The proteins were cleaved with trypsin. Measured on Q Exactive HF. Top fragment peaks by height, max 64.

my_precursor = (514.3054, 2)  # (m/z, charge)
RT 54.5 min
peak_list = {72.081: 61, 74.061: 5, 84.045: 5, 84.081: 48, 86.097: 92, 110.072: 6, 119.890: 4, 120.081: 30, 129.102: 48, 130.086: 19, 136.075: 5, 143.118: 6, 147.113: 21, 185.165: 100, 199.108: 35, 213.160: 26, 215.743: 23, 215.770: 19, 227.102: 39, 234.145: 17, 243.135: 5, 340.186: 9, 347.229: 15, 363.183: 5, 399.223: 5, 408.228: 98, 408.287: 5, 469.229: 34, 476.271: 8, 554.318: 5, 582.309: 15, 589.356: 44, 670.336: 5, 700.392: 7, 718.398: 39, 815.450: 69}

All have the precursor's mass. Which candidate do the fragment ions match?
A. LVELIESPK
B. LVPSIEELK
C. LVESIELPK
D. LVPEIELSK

Answer D: LVPEIELSK.

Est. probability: 0.99
Matched peaks:
185.165 → a2
408.228 → y7^2
86.097 → immonium L/I
815.450 → y7
72.081 → immonium V
129.102 → y1-18
84.081 → immonium K-17
589.356 → y5
227.102 → int PE
718.398 → y6
199.108 → int PE-28
469.229 → int PEIE
213.160 → b2
147.113 → y1
130.086 → y1-17
234.145 → y2
347.229 → y3
340.186 → int PEI
476.271 → y4
700.392 → y6-18
399.223 → y7-18^2
243.135 → int EI
84.045 → immonium E-18